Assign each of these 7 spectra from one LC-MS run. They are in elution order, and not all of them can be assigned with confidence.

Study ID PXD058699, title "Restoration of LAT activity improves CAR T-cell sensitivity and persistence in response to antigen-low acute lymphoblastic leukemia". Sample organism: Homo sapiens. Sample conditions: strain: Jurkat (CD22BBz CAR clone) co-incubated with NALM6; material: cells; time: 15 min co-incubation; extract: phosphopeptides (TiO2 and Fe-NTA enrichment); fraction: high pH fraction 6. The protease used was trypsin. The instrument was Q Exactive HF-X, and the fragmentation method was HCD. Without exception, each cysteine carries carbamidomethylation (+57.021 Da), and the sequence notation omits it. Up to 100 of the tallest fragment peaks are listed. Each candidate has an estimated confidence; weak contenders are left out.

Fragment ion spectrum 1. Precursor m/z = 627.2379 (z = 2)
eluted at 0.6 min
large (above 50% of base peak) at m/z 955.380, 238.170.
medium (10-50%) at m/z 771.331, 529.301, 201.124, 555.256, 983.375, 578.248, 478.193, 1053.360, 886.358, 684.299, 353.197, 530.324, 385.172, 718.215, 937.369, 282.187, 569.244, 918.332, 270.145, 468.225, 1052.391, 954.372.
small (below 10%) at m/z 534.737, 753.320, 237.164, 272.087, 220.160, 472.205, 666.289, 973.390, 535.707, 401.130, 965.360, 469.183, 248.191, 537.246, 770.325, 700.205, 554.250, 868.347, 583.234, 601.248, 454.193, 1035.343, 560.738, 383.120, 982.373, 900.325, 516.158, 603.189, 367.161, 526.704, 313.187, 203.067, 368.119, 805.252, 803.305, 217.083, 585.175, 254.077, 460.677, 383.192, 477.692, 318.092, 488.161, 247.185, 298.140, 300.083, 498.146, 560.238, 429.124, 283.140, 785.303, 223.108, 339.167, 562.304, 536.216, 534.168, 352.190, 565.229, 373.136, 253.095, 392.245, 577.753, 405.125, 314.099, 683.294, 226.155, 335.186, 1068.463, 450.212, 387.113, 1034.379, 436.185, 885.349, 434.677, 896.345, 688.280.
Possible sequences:
1. SLS[Phospho]DSESDDSK[Label:2H(4)] (confident, 99%)
Elemental formula: C44H69[2H]4N12O28P
Order not shown by the fragments: S1-L2, S10-K11
Identified fragments: b2 = 201.124 | internal DS = 203.067 | internal SE = 217.083 | y2-H2O = 220.160 | y2 = 238.170 | b3-H3PO4 = 270.145 | internal SDD-H2O = 300.083 | internal SDD = 318.092 | y3-H2O = 335.186 | y3 = 353.197 | b3 = 368.119 | b4-H3PO4 = 385.172 | internal SDDS = 405.125 | y8-H2O++ = 434.677 | y4-H2O = 450.212 | y4 = 468.225 | b5-H3PO4 = 472.205 | y9-H3PO4++ = 478.193 | y10-H3PO4++ = 534.737 | y5-H2O = 537.246 | y5 = 555.256 | p-H3PO4++ = 578.248 | b6-H3PO4 = 601.248 | y6-H2O = 666.289 | y6 = 684.299 | b7-H3PO4 = 688.280 | y7-H2O = 753.320 | y7 = 771.331 | b8-H3PO4 = 803.305 | y8-H2O = 868.347 | y8 = 886.358 | b9-H3PO4 = 918.332 | y9-H3PO4 = 955.380 | y9-H2O = 1035.343 | y9 = 1053.360 | y10-H3PO4 = 1068.463

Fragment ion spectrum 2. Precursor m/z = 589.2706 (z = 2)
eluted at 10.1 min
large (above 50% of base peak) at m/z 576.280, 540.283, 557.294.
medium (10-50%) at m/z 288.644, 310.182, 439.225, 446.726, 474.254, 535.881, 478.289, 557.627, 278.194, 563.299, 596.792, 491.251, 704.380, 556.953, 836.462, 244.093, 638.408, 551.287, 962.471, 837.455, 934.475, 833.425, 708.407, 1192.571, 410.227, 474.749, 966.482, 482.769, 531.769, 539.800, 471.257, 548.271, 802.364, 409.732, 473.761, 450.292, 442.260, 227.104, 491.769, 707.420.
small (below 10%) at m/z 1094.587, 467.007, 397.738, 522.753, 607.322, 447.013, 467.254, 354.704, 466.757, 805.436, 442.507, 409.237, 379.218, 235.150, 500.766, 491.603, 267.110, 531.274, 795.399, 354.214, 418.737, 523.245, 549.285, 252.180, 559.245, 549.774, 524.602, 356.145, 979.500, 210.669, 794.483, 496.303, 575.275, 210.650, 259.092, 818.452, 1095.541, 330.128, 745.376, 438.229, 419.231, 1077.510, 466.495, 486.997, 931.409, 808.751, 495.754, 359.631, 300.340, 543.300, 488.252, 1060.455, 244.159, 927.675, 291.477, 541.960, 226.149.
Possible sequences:
1. DQES[Phospho]PK[Label:2H(4)]MPR[Label:13C(6)] (fairly confident, 90%)
Elemental formula: C38[13C]6H71[2H]4N14O19PS
Order not shown by the fragments: D1-Q2, E3-S4, P5-K6, P8-R9
Identified fragments: b2 = 244.093 | y2 = 278.194 | y6-H3PO4++ = 354.214 | y3 = 409.237 | y7-H3PO4++ = 418.737 | y8-H3PO4++ = 482.769 | y8-H2O++ = 522.753 | y8-NH3++ = 523.245 | p-H3PO4++ = 540.283 | y5 = 638.408 | y6-H3PO4 = 707.420 | b7-H3PO4 = 802.364 | y7-H3PO4 = 836.462

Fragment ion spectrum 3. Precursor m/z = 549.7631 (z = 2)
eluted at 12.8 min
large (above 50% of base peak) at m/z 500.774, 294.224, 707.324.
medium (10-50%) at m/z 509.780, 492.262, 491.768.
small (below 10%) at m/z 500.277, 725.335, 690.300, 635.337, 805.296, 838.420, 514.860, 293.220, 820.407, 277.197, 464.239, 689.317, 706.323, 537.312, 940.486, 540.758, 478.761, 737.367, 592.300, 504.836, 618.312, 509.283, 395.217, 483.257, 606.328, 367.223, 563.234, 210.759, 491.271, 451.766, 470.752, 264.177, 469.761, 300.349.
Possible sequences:
1. R[Label:13C(6)]TMS[Phospho]QDLR[Label:13C(6)] (confident, 99%)
Elemental formula: C27[13C]12H72N15O17PS
Order not shown by the fragments: R1-T2, Q5-D6, L7-R8
Identified fragments: b2 = 264.177 | y2-NH3 = 277.197 | y2 = 294.224 | a3 = 367.223 | b3 = 395.217 | b4-H3PO4 = 464.239 | p-H3PO4++ = 500.774 | y4 = 537.312 | p-H2O++ = 540.758 | b5-H3PO4 = 592.300 | y5-H3PO4 = 606.328 | b6-H3PO4 = 707.324 | y6-H3PO4 = 737.367 | b6 = 805.296 | b7-H3PO4 = 820.407 | y7-H3PO4 = 838.420

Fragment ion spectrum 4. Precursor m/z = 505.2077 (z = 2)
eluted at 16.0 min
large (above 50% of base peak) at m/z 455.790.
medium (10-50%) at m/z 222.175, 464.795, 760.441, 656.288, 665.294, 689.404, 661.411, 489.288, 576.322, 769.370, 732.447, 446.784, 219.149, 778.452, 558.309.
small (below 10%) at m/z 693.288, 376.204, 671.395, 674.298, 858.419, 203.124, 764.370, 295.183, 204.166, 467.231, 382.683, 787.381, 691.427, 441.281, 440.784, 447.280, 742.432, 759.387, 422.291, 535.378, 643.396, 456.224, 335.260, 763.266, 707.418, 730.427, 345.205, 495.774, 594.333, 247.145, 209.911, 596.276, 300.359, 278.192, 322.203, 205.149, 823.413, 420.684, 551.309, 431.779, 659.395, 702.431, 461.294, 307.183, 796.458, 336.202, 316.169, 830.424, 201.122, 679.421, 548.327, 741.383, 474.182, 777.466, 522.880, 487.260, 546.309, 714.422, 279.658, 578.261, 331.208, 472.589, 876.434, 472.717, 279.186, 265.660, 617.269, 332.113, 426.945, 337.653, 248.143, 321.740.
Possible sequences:
1. FVS[Phospho]EGDGGR[Label:13C(6)] (leaning, 80%)
Identified fragments: a2 = 219.149 | b2 = 247.145 | y3 = 295.183 | b3-H3PO4 = 316.169 | y8-H3PO4++ = 382.683 | p-H3PO4++ = 456.224 | y5 = 467.231 | y6-H2O = 578.261 | y6 = 596.276 | y7-H3PO4 = 665.294 | y7 = 763.266 | y8-H3PO4 = 764.370

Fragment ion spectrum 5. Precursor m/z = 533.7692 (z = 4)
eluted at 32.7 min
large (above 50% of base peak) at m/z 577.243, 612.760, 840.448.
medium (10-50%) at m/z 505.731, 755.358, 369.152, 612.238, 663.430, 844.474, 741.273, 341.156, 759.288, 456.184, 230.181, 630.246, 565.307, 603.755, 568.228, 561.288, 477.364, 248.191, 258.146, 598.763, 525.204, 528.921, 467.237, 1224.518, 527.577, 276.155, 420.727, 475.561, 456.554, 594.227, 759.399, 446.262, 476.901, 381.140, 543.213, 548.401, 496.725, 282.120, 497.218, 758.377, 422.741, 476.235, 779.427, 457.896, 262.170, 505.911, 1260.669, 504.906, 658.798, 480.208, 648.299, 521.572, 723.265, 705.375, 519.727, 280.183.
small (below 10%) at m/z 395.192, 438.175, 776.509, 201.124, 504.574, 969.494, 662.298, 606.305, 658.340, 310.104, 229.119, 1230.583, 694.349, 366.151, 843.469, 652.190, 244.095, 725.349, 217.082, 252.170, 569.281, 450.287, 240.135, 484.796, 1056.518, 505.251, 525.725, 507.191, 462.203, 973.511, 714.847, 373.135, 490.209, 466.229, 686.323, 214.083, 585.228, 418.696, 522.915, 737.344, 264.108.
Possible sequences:
1. VTK[Label:2H(4)]NEEPS[Phospho]EEEIDAPK[Label:2H(4)]PK[Label:2H(4)] (fairly confident, 85%)
Elemental formula: C87H131[2H]12N22O37P
Order not shown by the fragments: V1-T2, K3-E6, P7-E11, P15-K16, P17-K18
Identified fragments: b2 = 201.124 | y2-H2O = 230.181 | y2 = 248.191 | y4 = 477.364 | y5 = 548.401 | y6 = 663.430 | b6 = 705.375 | y7 = 776.509

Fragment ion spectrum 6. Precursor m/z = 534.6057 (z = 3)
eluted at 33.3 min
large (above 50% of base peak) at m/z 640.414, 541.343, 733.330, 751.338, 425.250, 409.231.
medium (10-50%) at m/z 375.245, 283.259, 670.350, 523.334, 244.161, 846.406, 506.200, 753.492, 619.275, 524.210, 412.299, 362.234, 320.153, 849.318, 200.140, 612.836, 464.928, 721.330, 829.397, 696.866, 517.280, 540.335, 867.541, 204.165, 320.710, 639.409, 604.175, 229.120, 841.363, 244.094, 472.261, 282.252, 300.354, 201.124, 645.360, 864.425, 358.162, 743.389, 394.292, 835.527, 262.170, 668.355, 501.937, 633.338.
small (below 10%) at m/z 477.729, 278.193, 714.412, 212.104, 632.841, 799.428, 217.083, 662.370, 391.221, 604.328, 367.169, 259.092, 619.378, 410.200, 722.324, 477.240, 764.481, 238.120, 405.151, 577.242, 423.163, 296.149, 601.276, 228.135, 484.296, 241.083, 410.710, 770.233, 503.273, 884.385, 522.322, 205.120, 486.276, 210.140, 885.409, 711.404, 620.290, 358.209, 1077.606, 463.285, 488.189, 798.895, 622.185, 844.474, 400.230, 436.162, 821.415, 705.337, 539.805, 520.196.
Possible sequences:
1. SS[Phospho]HETLNIVEEK[Label:2H(4)]K[Label:2H(4)] (tentative, 50%)
2. S[Phospho]SHETLNIVEEK[Label:2H(4)]K[Label:2H(4)] (tentative, 40%)
3. SSHET[Phospho]LNIVEEK[Label:2H(4)]K[Label:2H(4)] (doubtful, 10%)
These differ only in where the modification sits.
Identified fragments for the first candidate: y4-H2O++ = 262.170 | y2 = 283.259 | y5++ = 320.710 | internal VEE = 358.162 | y3-H2O = 394.292 | y3 = 412.299 | b4-H3PO4 = 423.163 | y4-H2O = 523.334 | b5-H3PO4 = 524.210 | y4 = 541.343 | b5-H2O = 604.175 | b5 = 622.185 | y5 = 640.414 | b7-H3PO4 = 751.338 | y6 = 753.492 | b7 = 849.318 | b8-H3PO4 = 864.425 | y7 = 867.541

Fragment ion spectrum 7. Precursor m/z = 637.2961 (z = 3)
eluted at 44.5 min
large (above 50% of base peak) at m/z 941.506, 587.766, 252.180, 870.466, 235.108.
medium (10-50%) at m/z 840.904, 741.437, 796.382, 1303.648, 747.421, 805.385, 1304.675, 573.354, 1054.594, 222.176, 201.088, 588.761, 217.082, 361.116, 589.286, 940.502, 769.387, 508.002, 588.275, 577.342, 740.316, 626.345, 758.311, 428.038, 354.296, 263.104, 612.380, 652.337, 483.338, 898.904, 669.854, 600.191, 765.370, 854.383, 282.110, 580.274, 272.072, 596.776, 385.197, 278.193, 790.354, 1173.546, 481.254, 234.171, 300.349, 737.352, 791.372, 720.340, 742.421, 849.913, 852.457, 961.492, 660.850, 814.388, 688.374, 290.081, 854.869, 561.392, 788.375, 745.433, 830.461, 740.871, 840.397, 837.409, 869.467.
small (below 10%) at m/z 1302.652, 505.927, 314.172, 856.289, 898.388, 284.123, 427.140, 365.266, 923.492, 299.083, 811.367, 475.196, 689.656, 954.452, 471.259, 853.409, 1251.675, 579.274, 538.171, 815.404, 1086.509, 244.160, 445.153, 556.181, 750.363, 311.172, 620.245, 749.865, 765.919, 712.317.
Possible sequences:
1. IAECSS[Phospho]QLAEEEEK[Label:2H(4)]AK[Label:2H(4)] (fairly confident, 85%)
2. IAECS[Phospho]SQLAEEEEK[Label:2H(4)]AK[Label:2H(4)] (doubtful, 15%)
These differ only in where the modification sits.
Elemental formula: C74H117[2H]8N20O34PS
Order not shown by the fragments: A2-E3, C4-Q7, A15-K16
Identified fragments for the first candidate: y2 = 222.176 | b3 = 314.172 | y3 = 354.296 | internal AEC = 361.116 | y8++ = 471.259 | y4 = 483.338 | y5 = 612.380 | y11-H3PO4++ = 626.345 | y12-H3PO4++ = 669.854 | y13-H3PO4++ = 749.865 | y13-H3PO4++ 13C = 750.363 | b7-H3PO4 = 758.311 | y13-NH3++ = 790.354 | y14-H3PO4++ = 814.388 | y15-H3PO4++ = 849.913 | y7-H2O = 852.457 | y14-H2O++ = 854.383 | y14-NH3++ = 854.869 | b7 = 856.289 | y7 = 870.466 | y15++ = 898.904 | y8-H2O = 923.492 | y8 = 941.506 | y9 = 1054.594 | y11-H3PO4 = 1251.675